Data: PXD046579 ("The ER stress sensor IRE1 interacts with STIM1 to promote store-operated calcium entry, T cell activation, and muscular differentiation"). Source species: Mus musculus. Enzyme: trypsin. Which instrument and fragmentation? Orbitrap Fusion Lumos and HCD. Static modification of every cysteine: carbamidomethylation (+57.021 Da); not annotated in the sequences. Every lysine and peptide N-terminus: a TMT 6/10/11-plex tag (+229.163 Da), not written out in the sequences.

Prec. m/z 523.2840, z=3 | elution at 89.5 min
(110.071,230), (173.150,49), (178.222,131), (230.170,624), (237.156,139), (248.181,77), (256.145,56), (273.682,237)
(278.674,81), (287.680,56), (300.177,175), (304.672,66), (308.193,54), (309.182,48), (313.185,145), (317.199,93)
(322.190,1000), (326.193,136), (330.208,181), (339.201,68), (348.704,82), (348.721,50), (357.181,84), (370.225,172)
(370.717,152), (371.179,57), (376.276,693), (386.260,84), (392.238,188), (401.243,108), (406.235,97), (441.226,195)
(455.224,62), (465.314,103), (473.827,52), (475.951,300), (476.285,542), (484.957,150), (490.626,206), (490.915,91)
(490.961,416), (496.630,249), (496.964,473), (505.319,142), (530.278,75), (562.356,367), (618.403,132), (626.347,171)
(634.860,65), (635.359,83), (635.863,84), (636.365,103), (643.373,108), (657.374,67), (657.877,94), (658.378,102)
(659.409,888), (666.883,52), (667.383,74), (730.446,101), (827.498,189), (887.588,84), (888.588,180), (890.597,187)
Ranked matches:
1. SRTS(+79.97)PAPWK | likely
2. SRT(+79.97)SPAPWK | long shot
The site of the modification is ambiguous.
Source protein: Serine/arginine repetitive matrix protein 2 (Srrm2, Q8BTI8) | Position in protein: 1810-1818 | Observed mass: 1566.830 Da
Matched peaks (best match):
cleaved tag	230.170
b2²⁺	237.156
b3-H2O²⁺	278.674
b3²⁺	287.680
b1	317.199
b4-H3PO4²⁺	322.190
y3²⁺	330.208
b5-H3PO4²⁺	370.717
b4²⁺	371.179
y1	376.276
b6-H3PO4²⁺	406.235
b6²⁺	455.224
prec-H3PO4³⁺	490.626
y2	562.356
b4-H3PO4	643.373
y3	659.409
y4	730.446
y5	827.498